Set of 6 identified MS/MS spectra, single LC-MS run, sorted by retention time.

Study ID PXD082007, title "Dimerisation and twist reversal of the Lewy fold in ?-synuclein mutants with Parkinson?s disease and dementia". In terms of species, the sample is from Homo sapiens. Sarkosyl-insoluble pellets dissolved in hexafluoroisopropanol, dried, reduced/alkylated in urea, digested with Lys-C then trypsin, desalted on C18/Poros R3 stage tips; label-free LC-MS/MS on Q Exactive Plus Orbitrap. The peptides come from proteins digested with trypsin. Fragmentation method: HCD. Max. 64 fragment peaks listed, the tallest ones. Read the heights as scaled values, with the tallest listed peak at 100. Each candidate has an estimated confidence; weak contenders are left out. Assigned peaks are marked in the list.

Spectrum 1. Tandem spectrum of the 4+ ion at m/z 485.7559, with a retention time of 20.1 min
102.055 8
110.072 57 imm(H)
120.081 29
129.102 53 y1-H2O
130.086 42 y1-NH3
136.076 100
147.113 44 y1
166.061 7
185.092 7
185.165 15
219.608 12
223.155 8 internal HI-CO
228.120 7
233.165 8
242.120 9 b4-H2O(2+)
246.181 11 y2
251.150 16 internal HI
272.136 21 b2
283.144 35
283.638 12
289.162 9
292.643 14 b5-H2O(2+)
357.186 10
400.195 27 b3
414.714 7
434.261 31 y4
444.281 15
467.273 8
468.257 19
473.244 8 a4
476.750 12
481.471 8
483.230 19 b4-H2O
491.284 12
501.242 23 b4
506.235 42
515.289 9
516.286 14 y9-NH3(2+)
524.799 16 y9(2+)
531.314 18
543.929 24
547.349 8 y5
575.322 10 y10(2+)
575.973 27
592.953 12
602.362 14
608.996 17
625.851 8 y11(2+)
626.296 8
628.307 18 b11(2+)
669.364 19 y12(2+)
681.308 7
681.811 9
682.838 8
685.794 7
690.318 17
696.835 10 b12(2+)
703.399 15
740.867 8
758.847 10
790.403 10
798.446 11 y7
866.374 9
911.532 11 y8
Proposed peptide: RDQTTSTTHINHISTVK via the M+1 peak [very high, 99%]
Modifications: none; Protein match: Protein FAM171B (FAM171B, Q6P995)

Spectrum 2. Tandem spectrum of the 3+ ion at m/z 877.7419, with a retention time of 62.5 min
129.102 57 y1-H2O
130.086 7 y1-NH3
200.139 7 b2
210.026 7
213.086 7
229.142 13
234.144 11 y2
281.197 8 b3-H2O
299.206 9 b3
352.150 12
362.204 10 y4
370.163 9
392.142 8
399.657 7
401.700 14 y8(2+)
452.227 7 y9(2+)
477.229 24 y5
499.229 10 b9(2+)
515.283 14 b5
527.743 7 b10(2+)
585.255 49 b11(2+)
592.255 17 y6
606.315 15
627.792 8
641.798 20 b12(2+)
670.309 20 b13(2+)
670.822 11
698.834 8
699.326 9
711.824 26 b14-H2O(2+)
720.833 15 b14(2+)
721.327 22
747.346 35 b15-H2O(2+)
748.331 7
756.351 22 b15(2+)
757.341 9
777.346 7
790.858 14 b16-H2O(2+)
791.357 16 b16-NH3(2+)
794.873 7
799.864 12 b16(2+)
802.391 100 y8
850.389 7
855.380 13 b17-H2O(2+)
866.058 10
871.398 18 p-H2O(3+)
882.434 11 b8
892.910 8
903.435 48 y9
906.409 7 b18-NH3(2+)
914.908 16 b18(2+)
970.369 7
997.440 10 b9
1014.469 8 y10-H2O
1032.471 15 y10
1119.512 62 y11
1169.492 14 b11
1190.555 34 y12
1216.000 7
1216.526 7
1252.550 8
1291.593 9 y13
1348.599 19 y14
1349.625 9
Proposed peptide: KAVTDTHEN[+0.9840]GDLGTASETPLDDGASK via the M+1 peak [high, 90%]
Modifications: deamidation on N9; Protein match: Golgi-associated PDZ and coiled-coil motif-containing protein (GOPC, Q9HD26)

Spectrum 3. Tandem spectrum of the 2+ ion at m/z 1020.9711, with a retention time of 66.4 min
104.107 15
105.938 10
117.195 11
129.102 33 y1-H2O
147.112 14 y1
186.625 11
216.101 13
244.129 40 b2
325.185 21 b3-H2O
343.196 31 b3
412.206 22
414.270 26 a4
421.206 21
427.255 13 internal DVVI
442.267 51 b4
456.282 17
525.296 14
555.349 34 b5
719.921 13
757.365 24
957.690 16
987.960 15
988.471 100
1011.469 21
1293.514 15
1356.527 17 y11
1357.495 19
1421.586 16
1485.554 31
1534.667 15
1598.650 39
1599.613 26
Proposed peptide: KDVVIQDDDVEC[+57.0215]TM[+15.9949]VEK via the M+2 peak [high, 85%]; alternatively something else [very low, 15%]
Modifications: carbamidomethylation on C12 and oxidation on M14

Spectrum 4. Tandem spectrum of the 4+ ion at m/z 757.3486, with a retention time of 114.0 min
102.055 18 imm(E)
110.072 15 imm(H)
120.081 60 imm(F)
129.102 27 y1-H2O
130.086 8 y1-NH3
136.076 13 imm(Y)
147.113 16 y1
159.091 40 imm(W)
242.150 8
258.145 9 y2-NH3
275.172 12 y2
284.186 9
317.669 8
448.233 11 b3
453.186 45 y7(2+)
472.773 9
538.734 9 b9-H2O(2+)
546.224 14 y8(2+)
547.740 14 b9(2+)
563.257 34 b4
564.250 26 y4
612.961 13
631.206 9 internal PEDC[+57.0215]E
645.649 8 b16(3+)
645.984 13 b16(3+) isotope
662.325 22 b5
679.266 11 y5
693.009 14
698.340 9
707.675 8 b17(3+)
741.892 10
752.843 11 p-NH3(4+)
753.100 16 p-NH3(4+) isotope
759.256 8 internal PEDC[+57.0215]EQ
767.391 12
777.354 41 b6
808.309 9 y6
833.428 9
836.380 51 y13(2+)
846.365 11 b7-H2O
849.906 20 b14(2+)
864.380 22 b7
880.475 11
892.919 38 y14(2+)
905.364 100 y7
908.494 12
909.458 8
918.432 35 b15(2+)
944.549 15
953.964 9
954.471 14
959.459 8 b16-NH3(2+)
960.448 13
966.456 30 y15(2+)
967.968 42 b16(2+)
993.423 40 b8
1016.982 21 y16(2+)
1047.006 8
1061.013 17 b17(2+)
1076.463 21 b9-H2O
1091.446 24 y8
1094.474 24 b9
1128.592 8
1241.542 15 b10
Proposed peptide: RYQDVDSETFISTRHVWPEDC[+57.0215]EQK via the M+1 peak [very high, 99%]
Modifications: carbamidomethylation on C21; Protein match: Threonine synthase-like 1 (THNSL1, Q8IYQ7)

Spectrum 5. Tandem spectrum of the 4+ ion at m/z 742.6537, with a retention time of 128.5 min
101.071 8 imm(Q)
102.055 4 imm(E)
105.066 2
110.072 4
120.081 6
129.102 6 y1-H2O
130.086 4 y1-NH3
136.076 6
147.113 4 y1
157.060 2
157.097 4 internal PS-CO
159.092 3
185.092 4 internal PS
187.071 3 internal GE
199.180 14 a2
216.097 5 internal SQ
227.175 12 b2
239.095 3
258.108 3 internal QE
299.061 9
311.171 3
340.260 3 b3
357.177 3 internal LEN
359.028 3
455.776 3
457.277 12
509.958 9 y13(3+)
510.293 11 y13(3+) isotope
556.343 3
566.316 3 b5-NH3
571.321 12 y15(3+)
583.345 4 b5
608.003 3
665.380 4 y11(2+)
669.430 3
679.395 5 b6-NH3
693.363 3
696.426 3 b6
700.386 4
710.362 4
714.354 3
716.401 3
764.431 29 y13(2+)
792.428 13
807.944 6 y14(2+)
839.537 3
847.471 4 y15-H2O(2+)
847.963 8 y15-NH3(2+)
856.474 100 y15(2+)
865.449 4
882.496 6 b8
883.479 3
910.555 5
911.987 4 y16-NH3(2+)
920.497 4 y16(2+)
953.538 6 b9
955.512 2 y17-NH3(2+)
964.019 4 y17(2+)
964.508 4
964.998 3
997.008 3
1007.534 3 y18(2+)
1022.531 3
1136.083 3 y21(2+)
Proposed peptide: ILLENLGEASSQPSPTQSVQETVRVRK via the M+1 peak [very high, 99%]
Modifications: none; Protein match: Intermembrane lipid transfer protein VPS13C (VPS13C, Q709C8)

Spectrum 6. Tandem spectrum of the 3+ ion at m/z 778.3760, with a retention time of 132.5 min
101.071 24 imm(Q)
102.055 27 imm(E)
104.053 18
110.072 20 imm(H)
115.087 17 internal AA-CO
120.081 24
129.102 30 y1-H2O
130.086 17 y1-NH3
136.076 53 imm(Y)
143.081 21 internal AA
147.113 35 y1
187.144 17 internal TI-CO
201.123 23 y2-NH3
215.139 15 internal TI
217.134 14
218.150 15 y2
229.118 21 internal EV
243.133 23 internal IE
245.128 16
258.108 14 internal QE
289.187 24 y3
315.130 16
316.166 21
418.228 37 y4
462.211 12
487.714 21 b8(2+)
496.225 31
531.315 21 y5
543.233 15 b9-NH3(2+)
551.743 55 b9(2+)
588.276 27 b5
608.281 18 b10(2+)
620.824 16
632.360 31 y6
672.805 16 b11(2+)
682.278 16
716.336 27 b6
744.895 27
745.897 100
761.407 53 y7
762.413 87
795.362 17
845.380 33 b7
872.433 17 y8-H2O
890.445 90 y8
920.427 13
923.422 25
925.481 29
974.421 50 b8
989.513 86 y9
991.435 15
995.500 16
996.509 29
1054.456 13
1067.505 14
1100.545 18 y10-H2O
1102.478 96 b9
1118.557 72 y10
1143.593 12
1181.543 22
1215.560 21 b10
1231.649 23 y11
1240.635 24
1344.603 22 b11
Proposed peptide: YTSHVQEEQIEVEETIEAAK [very high, 99%]
Modifications: none; Error: -0.4 ppm; Protein match: Neurofilament light polypeptide (NEFL, P07196)